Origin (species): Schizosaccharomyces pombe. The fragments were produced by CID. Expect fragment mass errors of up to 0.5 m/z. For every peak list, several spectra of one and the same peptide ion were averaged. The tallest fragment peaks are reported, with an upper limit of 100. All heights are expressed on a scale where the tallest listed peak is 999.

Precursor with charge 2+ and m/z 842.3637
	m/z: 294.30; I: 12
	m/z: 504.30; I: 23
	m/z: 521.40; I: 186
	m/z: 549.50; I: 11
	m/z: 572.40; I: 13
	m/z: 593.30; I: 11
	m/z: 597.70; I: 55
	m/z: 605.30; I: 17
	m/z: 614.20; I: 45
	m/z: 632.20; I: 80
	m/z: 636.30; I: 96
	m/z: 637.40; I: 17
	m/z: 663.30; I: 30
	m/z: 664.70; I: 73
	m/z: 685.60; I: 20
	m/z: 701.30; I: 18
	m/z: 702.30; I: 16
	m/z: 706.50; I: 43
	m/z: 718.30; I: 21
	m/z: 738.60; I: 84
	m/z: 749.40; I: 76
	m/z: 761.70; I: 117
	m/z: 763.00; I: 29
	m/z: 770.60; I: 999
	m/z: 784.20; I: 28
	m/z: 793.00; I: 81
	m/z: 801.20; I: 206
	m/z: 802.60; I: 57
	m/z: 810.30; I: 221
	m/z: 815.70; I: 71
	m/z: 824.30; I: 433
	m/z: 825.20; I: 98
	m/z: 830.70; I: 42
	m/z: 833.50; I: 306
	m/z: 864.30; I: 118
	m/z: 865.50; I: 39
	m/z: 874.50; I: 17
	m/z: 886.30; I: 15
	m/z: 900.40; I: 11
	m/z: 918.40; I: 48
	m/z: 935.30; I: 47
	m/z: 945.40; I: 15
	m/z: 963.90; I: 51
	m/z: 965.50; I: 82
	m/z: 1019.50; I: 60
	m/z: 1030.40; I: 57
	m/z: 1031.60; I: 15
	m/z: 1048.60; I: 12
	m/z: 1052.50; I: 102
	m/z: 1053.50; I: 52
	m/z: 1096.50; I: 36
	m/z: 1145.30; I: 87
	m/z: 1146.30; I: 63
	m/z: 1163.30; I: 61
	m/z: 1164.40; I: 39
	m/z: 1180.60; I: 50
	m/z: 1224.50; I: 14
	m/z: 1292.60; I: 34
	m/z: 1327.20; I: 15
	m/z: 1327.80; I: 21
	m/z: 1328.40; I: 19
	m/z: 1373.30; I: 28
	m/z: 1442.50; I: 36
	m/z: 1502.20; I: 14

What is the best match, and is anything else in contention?
GSPDM[+15.9949]QSTDLDNLM[+15.9949]K (confidence 99%)

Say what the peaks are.
521.40 y4, 614.20 b6-H2O, 632.20 b6, 636.30 y5, 637.40 y5 isotope, 701.30 b7-H2O, 749.40 y6, 770.60 y13++, 833.50 prec-H2O++, 864.30 y7, 918.40 b9-NH3, 935.30 b9, 965.50 y8, 1030.40 b10-H2O, 1031.60 b10-H2O isotope, 1052.50 y9, 1053.50 y9 isotope, 1145.30 b11-H2O, 1146.30 b11-H2O isotope, 1180.60 y10, 1442.50 y12

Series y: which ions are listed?
y4, y5, y6, y7, y8, y9, y10, y12 and y13.